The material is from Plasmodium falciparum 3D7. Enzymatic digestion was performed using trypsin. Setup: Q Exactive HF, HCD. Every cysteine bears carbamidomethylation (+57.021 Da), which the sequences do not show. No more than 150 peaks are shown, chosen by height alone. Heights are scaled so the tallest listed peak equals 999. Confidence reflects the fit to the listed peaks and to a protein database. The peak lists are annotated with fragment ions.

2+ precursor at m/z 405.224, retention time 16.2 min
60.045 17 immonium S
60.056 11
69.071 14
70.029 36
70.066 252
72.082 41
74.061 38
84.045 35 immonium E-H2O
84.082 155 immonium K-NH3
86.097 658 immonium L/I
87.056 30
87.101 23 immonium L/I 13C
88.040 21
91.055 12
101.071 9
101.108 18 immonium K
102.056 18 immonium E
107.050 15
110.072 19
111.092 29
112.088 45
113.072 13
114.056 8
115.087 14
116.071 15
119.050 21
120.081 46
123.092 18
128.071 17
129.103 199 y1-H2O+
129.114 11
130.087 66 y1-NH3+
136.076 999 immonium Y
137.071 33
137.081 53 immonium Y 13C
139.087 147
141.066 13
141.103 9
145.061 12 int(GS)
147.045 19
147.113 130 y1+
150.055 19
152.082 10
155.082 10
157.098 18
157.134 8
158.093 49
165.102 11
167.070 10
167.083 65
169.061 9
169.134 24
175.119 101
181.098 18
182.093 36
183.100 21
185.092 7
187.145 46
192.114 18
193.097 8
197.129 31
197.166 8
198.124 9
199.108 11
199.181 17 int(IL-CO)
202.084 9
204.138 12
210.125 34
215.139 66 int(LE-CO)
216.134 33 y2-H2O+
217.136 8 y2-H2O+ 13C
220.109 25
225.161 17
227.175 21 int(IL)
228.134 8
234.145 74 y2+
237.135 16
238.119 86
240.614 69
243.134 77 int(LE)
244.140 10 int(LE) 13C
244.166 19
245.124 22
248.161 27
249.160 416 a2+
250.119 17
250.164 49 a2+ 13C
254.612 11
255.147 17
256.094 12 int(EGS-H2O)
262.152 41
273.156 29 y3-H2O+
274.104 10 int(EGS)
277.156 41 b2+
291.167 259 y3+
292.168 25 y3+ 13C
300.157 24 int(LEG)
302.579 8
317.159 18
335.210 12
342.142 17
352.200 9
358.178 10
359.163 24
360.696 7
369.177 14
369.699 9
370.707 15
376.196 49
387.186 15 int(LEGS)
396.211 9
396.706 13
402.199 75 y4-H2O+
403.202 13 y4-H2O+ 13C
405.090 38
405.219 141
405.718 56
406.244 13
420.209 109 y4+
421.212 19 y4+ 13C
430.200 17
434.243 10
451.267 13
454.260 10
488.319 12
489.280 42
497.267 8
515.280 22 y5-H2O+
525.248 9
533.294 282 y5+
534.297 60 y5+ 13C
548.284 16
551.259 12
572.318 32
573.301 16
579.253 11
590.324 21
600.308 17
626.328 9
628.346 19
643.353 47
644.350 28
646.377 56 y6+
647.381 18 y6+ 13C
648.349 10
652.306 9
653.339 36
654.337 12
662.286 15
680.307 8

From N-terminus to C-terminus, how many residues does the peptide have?
Residue count: 7.

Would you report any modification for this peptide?
The answer is no.

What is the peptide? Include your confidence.
1. YILEGSK - 99%

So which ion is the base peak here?
The peak at m/z 136.076 is the ion immonium Y, which here means the immonium ion of tyrosine.

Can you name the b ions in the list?
b2.